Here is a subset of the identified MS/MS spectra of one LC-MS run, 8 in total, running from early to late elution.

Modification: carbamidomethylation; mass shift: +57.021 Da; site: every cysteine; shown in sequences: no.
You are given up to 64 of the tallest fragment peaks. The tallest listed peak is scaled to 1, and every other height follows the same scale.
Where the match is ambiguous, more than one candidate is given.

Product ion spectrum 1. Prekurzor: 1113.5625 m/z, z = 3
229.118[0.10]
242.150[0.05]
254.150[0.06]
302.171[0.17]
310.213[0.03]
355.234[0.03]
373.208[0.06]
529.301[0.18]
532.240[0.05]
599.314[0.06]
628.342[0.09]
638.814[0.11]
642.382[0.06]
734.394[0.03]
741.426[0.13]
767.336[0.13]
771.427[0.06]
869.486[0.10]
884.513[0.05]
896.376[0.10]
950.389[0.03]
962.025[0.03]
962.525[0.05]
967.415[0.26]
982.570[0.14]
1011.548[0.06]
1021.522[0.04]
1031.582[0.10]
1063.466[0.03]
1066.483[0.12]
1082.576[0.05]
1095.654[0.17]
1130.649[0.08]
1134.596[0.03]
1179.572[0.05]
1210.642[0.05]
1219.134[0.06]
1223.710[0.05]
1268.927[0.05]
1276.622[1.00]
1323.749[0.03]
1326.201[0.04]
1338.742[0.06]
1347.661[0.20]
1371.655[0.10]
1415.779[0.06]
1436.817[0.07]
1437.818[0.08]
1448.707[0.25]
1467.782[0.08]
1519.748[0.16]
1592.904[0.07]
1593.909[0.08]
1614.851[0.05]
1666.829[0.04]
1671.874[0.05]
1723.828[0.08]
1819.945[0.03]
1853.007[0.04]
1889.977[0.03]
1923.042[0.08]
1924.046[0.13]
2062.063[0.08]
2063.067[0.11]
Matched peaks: y6 (767.34) | y7 (896.38) | y8 (967.42) | y9 (1066.48) | y10 (1179.57) | y11 (1276.62) | y11^2 (638.81) | y12 (1347.66) | y13 (1448.71) | y14 (1519.75) | y16 (1723.83) | b6 (628.34) | b7 (741.43) | b9 (869.49) | b10 (982.57) | b11 (1095.65) | b13 (1223.71) | b14 (1338.74) | b15 (1467.78) | b15^2 (734.39) | b16 (1614.85) | b17 (1671.87) | b19 (1889.98) | b21 (2062.06) | y8-NH3 (950.39) | int(IGA) (242.15) | int(PLV) (310.21) | int(IGAL) (355.23) | b21 M+1 (2063.07)
Suggested sequence: TGRDVVIGALLGADEFGFATAPLVAEGCIMMR picked at isotope +1
Certainty: confident, 99%
Alternatives: none found
Elemental formula: C146H237N39O44S3
Intensity explained: 62%
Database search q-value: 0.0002
Species: Cupriavidus necator
Order taken from the database: T1-V6, G8-A9, G12-A13, G27-R32

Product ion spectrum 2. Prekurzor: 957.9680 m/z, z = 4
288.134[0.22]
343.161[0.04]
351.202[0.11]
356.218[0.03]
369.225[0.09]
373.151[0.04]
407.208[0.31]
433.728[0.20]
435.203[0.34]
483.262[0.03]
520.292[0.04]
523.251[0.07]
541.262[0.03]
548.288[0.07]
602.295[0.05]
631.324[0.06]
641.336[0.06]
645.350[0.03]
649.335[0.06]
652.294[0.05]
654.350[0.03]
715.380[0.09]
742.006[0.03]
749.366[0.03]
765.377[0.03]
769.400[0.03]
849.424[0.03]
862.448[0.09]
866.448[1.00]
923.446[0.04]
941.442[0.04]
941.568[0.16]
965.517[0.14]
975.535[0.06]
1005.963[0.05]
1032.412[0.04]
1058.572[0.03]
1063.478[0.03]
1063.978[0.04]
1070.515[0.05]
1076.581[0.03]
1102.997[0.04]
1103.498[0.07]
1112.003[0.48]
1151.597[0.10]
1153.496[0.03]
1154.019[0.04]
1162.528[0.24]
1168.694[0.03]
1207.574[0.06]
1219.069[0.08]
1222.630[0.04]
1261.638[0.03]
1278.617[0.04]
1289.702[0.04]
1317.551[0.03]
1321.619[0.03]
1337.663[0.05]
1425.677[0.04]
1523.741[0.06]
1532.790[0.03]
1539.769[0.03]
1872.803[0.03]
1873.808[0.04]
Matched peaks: y3 (369.23) | y6 (641.34) | y7 (769.40) | y8 (866.45) | y8^2 (433.73) | y9 (965.52) | y9^2 (483.26) | y10 (1151.60) | y11 (1222.63) | y12 (1337.66) | y13 (1523.74) | b5 (602.30) | b6 (715.38) | b7 (862.45) | b8 (975.54) | b9 (1076.58) | b11 (1289.70) | b13 (1532.79) | y8-NH3 (849.42) | b9-H2O (1058.57) | int(VDQ) (343.16) | int(WDA) (373.15)
Suggested sequence: ILSCQIFLTNVDQIGEMNEVWDAWVPQGNTPPR picked at isotope +1
Certainty: probable, 90%
Alternatives: ILSCQIFLTNVDQIGEMN(+0.98)EVWDAWVPQGNTPPR (unlikely, 5%)
The 1 Da shift has two readings: isotope or deamidation.
Elemental formula: C170H259N45O52S2
Intensity explained: 41%
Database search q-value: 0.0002
Order taken from the database: I1-Q5, N10-V11, D12-Q13, I14-V20, G28-T30, P31-R33

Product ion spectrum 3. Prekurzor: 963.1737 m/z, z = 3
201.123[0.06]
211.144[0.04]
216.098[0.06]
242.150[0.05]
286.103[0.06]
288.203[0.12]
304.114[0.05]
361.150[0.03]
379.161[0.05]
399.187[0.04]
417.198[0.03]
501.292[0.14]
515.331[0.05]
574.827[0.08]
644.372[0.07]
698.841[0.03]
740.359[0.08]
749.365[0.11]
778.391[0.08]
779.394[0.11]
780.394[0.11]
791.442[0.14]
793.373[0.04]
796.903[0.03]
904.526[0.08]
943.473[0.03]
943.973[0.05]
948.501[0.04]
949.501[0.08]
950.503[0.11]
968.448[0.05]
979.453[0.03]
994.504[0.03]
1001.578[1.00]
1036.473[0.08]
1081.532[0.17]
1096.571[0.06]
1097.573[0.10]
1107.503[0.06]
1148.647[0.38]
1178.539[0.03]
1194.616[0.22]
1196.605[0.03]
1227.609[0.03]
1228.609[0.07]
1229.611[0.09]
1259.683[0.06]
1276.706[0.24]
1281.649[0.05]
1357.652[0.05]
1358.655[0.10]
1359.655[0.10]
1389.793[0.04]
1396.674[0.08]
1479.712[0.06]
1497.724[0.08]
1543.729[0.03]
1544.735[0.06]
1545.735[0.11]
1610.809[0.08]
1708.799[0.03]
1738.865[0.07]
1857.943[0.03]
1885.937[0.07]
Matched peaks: y2 (288.20) | y4 (515.33) | y5 (644.37) | y6 (791.44) | y7 (904.53) | y8 (1001.58) | y8^2 (501.29) | y9 (1148.65) | y9^2 (574.83) | y10 (1276.71) | y11 (1389.79) | b2 (201.12) | b8 (968.45) | b9 (1081.53) | b10 (1194.62) | b11 (1281.65) | b12 (1396.67) | b12^2 (698.84) | b13 (1497.72) | b13^2 (749.37) | b14 (1610.81) | b15 (1738.87) | b16 (1885.94) | b16^2 (943.47) | y10-NH3 (1259.68) | b13-H2O (1479.71) | b13-H2O^2 (740.36) | b14-H2O^2 (796.90) | a16 (1857.94) | int(PL) (211.14) | int(LQ) (242.15) | int(SDT-H2O) (286.10) | int(SDT) (304.11) | int(LSDT) (417.20) | b16^2 M+1 (943.97)
Suggested sequence: SIGDYREFLLSDTLQFPLFEQVLR picked at isotope +1
Certainty: confident, 99%
Alternatives: none found
Elemental formula: C134H204N32O39
Intensity explained: 68%
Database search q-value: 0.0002
Species: Cupriavidus necator
Order taken from the database: S1-I2, G3-F8, Q21-V22, L23-R24

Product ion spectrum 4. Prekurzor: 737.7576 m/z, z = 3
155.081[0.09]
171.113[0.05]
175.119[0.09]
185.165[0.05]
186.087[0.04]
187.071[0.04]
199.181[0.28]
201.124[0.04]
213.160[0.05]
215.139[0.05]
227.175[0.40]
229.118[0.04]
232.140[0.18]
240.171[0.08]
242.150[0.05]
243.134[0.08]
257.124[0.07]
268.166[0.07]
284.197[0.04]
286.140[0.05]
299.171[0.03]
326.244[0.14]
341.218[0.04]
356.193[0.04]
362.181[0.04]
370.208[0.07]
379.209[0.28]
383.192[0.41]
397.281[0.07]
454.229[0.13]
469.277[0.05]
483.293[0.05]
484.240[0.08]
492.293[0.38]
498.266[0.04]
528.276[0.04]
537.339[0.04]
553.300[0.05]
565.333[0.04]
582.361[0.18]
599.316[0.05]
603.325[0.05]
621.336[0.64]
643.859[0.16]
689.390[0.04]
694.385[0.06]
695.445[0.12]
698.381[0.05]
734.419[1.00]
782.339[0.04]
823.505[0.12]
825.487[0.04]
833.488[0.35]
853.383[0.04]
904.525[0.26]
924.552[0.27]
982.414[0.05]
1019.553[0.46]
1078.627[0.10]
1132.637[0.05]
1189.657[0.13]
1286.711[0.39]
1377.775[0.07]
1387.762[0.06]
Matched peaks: y1 (175.12) | y2 (232.14) | y3 (379.21) | y4 (492.29) | y5 (621.34) | y6 (734.42) | y7 (833.49) | y8 (904.53) | y9 (1019.55) | y10 (1132.64) | y11 (1189.66) | y12 (1286.71) | y12^2 (643.86) | y13 (1387.76) | y13^2 (694.39) | b2 (227.18) | b3 (326.24) | b4 (397.28) | b6 (582.36) | b7 (695.45) | b8 (823.51) | b9 (924.55) | b11 (1078.63) | b14 (1377.78) | y3-NH3 (362.18) | y5-H2O (603.33) | b6-NH3 (565.33) | a2 (199.18) | int(PG) (155.08) | int(VA) (171.11) | int(LV-CO) (185.17) | int(GQ) (186.09) | int(DA) (187.07) | int(ID-CO) (201.12) | int(LV) (213.16) | int(LE-CO) (215.14) | int(ID) (229.12) | int(QL) (242.15) | int(LE) (243.13) | int(AGQ) (257.12) | int(PGI) (268.17) | int(LVA) (284.20) | int(GID) (286.14) | int(GQL) (299.17) | int(LVAG) (341.22) | int(VAGQ) (356.19) | int(QLQ) (370.21) | int(PGID) (383.19) | int(PGIDA) (454.23) | int(PGIDAV) (553.30)
Suggested sequence: LLVAGQLQTPGIDAVLELFGR picked at isotope +1
Certainty: confident, 99%
Alternatives: none found
Elemental formula: C101H168N26O29
Intensity explained: 92%
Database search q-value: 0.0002
Species: Cupriavidus necator
Order taken from the database: G5-Q6

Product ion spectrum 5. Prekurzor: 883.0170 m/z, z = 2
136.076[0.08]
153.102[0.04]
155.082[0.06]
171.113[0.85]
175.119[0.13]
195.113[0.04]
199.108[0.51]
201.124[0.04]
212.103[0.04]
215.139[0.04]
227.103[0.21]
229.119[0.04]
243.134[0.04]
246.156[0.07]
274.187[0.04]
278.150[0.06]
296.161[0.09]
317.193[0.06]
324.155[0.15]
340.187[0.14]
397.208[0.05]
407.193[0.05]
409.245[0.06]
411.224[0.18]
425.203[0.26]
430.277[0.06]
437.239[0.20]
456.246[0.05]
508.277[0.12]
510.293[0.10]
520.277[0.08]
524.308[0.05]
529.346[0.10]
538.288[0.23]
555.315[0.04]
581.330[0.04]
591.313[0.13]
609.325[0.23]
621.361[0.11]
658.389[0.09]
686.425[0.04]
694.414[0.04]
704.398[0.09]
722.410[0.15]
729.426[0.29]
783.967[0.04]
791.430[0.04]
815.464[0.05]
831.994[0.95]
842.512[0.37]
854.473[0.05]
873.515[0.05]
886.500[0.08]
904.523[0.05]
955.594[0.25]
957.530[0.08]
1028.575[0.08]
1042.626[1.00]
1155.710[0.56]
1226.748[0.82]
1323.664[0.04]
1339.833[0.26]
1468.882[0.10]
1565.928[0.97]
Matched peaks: y1 (175.12) | y2 (246.16) | y3 (317.19) | y4 (430.28) | y5 (529.35) | y6 (658.39) | y7 (729.43) | y8 (842.51) | y9 (955.59) | y10 (1042.63) | y11 (1155.71) | y12 (1226.75) | y13 (1339.83) | y14 (1468.88) | y15 (1565.93) | y16^2 (831.99) | b2 (199.11) | b3 (296.16) | b4 (425.20) | b5 (538.29) | b6 (609.33) | b7 (722.41) | b3-H2O (278.15) | b4-H2O (407.19) | b5-H2O (520.28) | b6-H2O (591.31) | b7-H2O (704.40) | b8-H2O (791.43) | b9-H2O (904.52) | a2 (171.11) | a4 (397.21) | a5 (510.29) | a6 (581.33) | a7 (694.41) | precursor-H2O^2 (873.52) | int(PP) (195.11) | int(IS) (201.12) | int(EI-CO) (215.14) | int(PE) (227.10) | int(EV) (229.12) | int(EI) (243.13) | int(PPE) (324.16) | int(PEI) (340.19) | int(PEIA) (411.22) | int(PPEI) (437.24) | int(PPEIA) (508.28) | int(PEIAI) (524.31) | int(PPEIAI) (621.36)
Suggested sequence: TPPEIAISILAEVIAAR picked at isotope +1
Certainty: confident, 99%
Alternatives: none found
Elemental formula: C80H138N20O24
Intensity explained: 92%
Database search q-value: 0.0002
Species: Cupriavidus necator
Order taken from the database: none

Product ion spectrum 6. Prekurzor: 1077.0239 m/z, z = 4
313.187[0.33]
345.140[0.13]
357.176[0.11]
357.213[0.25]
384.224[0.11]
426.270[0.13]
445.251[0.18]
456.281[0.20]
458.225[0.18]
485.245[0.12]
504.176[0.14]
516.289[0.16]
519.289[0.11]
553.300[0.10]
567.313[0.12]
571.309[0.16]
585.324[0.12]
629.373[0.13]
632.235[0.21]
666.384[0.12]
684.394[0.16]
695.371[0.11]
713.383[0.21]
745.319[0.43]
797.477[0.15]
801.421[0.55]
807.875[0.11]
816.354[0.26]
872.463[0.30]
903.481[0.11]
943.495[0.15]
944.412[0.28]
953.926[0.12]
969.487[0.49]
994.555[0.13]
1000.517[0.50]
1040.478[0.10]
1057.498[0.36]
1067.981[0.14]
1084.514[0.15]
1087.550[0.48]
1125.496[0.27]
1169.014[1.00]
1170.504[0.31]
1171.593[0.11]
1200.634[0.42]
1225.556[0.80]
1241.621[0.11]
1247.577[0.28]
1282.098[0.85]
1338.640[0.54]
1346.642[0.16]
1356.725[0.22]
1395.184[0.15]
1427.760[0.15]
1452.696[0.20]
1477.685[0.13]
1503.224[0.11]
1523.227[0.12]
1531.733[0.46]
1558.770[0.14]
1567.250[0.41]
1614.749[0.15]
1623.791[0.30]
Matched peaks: y5 (519.29) | y9 (969.49) | y9^2 (485.25) | y10 (1084.51) | y11 (1247.58) | y12 (1346.64) | y13 (1477.69) | y14 (1614.75) | y14^2 (807.88) | y16^2 (953.93) | y18^2 (1067.98) | y19^2 (1125.50) | y20^2 (1169.01) | y21^2 (1225.56) | y22^2 (1282.10) | y23^2 (1338.64) | y24^2 (1395.18) | y25^2 (1452.70) | y26^2 (1503.22) | y27^2 (1531.73) | y28^2 (1567.25) | y29^2 (1623.79) | b5 (504.18) | b6 (632.24) | b7 (745.32) | b8 (816.35) | b9 (944.41) | b10 (1057.50) | b12 (1241.62) | y27-NH3^2 (1523.23) | b10-NH3 (1040.48) | int(QLA) (313.19) | int(AGTD) (345.14) | int(DQL) (357.18) | int(LAQI) (426.27)
Suggested sequence: AADMDQLAQILAGTDILLLSDEVYEHMVYDGQQHASVSR picked at isotope +2
Certainty: confident, 99%
Alternatives: none found
Elemental formula: C185H292N50O64S2
Intensity explained: 62%
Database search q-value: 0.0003
Species: Cupriavidus necator
Order taken from the database: A1-D5, E22-V23, Y24-E25, G31-H34, A35-R39

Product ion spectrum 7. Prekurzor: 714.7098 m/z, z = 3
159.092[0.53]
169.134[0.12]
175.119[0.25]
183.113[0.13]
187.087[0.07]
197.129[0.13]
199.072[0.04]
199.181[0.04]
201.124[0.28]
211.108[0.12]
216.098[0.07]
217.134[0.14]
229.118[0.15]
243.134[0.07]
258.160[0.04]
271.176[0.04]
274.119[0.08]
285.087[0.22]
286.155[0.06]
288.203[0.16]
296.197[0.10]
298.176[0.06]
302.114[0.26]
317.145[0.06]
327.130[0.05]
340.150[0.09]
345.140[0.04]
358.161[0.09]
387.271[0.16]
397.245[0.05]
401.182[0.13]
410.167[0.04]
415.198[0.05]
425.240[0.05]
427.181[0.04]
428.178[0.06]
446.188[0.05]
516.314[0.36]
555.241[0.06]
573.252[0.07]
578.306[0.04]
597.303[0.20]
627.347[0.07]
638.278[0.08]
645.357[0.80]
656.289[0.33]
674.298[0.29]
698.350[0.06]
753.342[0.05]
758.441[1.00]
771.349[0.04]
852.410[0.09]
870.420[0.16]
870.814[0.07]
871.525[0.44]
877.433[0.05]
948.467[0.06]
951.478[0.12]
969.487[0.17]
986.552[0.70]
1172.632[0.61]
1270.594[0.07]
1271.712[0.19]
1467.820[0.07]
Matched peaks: y1 (175.12) | y2 (288.20) | y3 (387.27) | y4 (516.31) | y5 (645.36) | y6 (758.44) | y7 (871.53) | y8 (986.55) | y9 (1172.63) | y12 (1467.82) | b2 (229.12) | b3 (358.16) | b5 (573.25) | b6 (674.30) | b7 (771.35) | b8 (870.42) | b9 (969.49) | b11 (1270.59) | y2-NH3 (271.18) | y5-H2O (627.35) | y9-NH3^2 (578.31) | b2-H2O (211.11) | b3-H2O (340.15) | b4-H2O (427.18) | b5-H2O (555.24) | b6-H2O (656.29) | b7-H2O (753.34) | b8-H2O (852.41) | b9-H2O (951.48) | a2 (201.12) | int(PV-CO) (169.13) | int(PV) (197.13) | int(SQ) (216.10) | int(LE) (243.13) | int(VW-CO) (258.16) | int(WD-CO) (274.12) | int(VW) (286.16) | int(PVV) (296.20) | int(TPV) (298.18) | int(WD) (302.11) | int(SQT) (317.15) | int(ESQ-H2O) (327.13) | int(ESQ) (345.14) | int(TPVV) (397.25) | int(VWD) (401.18) | int(WDI) (415.20) | int(ESQT) (446.19) | int(PVVWD) (597.30) | immonium W (159.09)
Suggested sequence: EVESQTPVVWDILEEVIR picked at isotope +1
Certainty: confident, 99%
Alternatives: none found
Elemental formula: C96H153N23O32
Intensity explained: 88%
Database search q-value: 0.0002
Species: Cupriavidus necator
Order taken from the database: E1-V2, S4-Q5

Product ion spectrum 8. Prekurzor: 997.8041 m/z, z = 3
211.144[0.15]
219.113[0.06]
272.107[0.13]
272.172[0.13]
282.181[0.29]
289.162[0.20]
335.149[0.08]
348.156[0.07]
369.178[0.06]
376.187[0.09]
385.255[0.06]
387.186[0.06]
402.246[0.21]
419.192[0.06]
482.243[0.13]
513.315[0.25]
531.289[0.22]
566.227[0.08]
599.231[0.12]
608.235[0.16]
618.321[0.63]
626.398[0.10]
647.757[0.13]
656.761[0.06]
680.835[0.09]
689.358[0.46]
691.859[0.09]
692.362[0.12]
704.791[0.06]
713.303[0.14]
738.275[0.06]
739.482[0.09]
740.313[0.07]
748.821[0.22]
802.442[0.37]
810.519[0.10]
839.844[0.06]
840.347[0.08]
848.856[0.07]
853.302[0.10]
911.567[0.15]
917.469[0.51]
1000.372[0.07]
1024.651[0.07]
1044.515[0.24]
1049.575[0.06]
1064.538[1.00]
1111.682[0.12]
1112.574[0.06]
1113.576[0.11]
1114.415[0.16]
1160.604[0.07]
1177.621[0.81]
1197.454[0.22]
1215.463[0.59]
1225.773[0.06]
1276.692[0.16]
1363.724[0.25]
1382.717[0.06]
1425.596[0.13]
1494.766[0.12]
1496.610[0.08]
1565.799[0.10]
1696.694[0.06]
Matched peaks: y2 (289.16) | y3 (402.25) | y4 (531.29) | y5 (618.32) | y6 (689.36) | y7 (802.44) | y8 (917.47) | y9 (1064.54) | y10 (1177.62) | y11 (1276.69) | y12 (1363.72) | y13 (1494.77) | y14 (1565.80) | b2 (219.11) | b3 (348.16) | b4 (419.19) | b5 (566.23) | b7 (738.28) | b8 (853.30) | b9 (1000.37) | b10 (1114.42) | b11 (1215.46) | b13 (1425.60) | y10-NH3 (1160.60) | b11-H2O (1197.45) | b16-H2O (1696.69) | int(PI) (211.14) | int(PIA) (282.18) | int(LFD) (376.19) | int(DLAS) (387.19)
Suggested sequence: FAEAM(+15.99)GDDFNTPIAMSVLFDLASEINR picked at isotope +1
Certainty: confident, 99%
Alternatives: none found
Elemental formula: C131H200N32O44S2
Intensity explained: 67%
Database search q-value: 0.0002
Species: Cupriavidus necator
Order taken from the database: F1-A2, G6-D7, P12-I13, N26-R27

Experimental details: Taxon: Cupriavidus necator H16. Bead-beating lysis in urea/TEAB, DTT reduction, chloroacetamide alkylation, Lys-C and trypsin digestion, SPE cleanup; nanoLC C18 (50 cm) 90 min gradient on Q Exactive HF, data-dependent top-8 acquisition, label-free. Sample details: strain: H16 (DSM 428); genome: GCA_000009285.2; material: whole cells; setting: chemostat steady state; medium: minimal medium, ammonium limitation (fructose carbon source); dilution rate: 0.25 per hour. Peptides were generated by digestion with trypsin. Precursors were fragmented using HCD; instrument: Q Exactive HF.